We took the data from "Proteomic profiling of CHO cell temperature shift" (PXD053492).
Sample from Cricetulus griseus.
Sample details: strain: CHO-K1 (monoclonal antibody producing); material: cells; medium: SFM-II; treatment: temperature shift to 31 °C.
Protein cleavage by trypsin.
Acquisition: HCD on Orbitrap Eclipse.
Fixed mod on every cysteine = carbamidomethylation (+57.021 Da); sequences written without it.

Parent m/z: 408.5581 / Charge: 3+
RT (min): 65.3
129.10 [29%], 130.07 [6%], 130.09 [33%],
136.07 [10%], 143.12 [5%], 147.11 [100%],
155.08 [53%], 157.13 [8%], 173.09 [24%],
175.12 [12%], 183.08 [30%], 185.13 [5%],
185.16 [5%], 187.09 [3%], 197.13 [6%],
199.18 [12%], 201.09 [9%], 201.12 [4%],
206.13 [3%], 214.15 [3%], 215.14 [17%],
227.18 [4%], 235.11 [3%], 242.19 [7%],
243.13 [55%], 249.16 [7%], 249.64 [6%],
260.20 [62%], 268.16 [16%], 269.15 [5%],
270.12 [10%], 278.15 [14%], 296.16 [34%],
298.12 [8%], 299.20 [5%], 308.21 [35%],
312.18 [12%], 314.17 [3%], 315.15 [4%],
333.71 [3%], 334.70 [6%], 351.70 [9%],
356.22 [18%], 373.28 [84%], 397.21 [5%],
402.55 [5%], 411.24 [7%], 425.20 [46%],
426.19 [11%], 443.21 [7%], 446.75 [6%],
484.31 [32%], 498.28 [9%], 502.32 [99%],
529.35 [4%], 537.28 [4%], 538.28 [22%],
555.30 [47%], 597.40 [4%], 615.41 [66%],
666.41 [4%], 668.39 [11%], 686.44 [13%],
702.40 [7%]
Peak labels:
ion	m/z
y1	175.12
y2	312.18
y3	411.24
y3^2	206.13
y4	498.28
y4^2	249.64
y5	555.30
y5^2	278.15
y6	668.39
y6^2	334.70
b2	315.15
b3	443.21
y5-18	537.28
y5-18^2	269.15
y8-17^2	446.75
b2-17	298.12
b3-18	425.20
b4-18	538.28
parent-18^3	402.55
First choice: QWQLLGSVHR
Confidence: 0.99
Alternatives: none close
Calculated monoisotopic mass: 1222.6571 Da
Intensity explained: 19%
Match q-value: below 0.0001
Apparently also in the isolation window: EALELLK (2+), giving y1 147.11, b2 201.09, y2 260.20, b3 314.17, y3 373.28, y4 502.32, y5 615.41, y6 686.44